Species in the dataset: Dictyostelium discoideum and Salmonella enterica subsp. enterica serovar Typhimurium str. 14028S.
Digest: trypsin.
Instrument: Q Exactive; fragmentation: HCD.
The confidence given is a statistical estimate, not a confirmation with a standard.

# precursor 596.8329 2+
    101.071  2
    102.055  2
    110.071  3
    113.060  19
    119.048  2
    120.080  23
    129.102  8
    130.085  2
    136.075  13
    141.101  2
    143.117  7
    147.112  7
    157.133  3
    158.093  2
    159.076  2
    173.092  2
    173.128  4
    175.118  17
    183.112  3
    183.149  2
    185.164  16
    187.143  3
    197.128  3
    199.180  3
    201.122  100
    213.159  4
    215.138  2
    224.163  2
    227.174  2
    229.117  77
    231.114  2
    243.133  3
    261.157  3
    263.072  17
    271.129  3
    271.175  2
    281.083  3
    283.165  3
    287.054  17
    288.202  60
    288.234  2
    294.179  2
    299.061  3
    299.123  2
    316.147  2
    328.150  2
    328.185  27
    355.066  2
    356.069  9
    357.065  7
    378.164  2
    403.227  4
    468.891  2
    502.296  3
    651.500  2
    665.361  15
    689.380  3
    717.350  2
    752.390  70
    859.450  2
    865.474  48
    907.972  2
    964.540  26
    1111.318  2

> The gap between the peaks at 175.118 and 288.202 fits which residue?
The separation is 113.084, consistent with leucine or isoleucine (L/I) at residue mass 113.084.

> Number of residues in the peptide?
The peptide is 10 residues long.

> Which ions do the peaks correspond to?
136.075 is immonium Y, 158.093 is y1-NH3+, 175.118 is y1+, 185.164 is int. IV-CO, 201.122 is a2+, 213.159 is int. IV, 229.117 is b2+, 271.175 is y2-NH3+, 288.202 is y2+, 328.185 is b3+, 378.164 is int. YVD, 403.227 is y3+, 502.296 is y4+, 665.361 is y5+, 752.390 is y6+, 865.474 is y7+, 964.540 is y8+

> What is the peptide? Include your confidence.
* DIVLSYVDLR, probability 99%

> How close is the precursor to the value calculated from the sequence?
Since the calculated m/z is 596.8322, the error works out to +1.1 ppm.

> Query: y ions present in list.
y1, y2, y3, y4, y5, y6, y7 and y8.

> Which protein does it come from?
TPR repeat-containing protein DDB_G0287407 (DDB_G0287407, Q54KD0, Dictyostelium discoideum), residues 403 to 412.